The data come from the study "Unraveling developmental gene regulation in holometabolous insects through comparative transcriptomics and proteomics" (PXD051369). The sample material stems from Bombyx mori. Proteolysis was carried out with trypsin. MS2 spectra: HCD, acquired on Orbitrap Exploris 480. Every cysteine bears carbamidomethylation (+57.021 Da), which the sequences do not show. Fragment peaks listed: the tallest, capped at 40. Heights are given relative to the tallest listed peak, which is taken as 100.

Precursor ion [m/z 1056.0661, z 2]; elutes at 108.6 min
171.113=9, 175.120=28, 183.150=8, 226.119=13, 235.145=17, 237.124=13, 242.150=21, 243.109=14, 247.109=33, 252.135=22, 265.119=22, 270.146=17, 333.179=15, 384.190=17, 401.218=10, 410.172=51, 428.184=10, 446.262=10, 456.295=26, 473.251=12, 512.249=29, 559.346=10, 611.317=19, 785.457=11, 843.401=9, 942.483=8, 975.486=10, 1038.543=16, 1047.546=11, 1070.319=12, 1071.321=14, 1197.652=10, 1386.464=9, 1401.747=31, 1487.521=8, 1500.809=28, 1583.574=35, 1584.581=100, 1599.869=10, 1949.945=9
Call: (ac)-NLNQVVGFSEHSVVLLGEK
Confidence: probable
Next best: nothing close
Molecular formula: C94H151N25O30; Theoretical neutral mass: 2110.1059 Da; Precursor error: +5.6 ppm; Intensity explained: 33%; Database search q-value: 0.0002
Marked peaks:
242.15  a2
252.14  b2-H2O
270.15  b2
333.18  y3
384.19  b3
446.26  y4
512.25  b4
559.35  y5
611.32  b5
1047.55  p-NH3++
1197.65  y11
1401.75  y13
1500.81  y14
1599.87  y15